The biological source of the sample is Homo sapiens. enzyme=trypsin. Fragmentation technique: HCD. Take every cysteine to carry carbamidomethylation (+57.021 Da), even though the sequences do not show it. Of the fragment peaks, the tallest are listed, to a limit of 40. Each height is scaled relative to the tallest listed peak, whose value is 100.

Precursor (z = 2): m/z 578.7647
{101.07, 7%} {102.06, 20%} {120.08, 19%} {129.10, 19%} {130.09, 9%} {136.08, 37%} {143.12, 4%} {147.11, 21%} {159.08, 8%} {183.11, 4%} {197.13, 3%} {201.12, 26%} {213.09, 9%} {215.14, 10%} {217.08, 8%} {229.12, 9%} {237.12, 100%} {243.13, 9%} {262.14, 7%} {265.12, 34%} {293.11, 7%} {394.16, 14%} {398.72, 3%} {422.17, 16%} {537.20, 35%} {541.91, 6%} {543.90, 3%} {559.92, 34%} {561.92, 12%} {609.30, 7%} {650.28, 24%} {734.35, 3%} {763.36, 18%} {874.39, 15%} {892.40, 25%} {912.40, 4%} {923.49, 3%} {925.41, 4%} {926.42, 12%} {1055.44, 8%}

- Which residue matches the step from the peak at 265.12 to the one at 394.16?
  Delta = 129.04; match: glutamate (E) (residue mass 129.04).

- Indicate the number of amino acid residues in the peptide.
  9 residues in total.

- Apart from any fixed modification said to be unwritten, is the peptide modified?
  Yes, this peptide carries deamidation on N6.

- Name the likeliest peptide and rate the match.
  TYELLN(deam)CDK (99%)

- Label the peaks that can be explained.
  147.11 = y1+ +K, 262.14 = y2+ +D, 422.17 = y3+ +C, 537.20 = y4+ +N(deam), 650.28 = y5+ +L, 763.36 = y6+ +L, 892.40 = y7+ +E, 265.12 = b2+ +TY, 394.16 = b3+ +E, 129.10 = y1-H2O+, 130.09 = y1-NH3+, 874.39 = y7-H2O+, 237.12 = a2+, 201.12 = int LN(deam)-CO, 215.14 = int EL-CO, 229.12 = int LN(deam), 243.13 = int EL, 293.11 = int YE, 102.06 = immonium E, 136.08 = immonium Y

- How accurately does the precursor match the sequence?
  Calc. m/z 578.7632, error +2.6 ppm.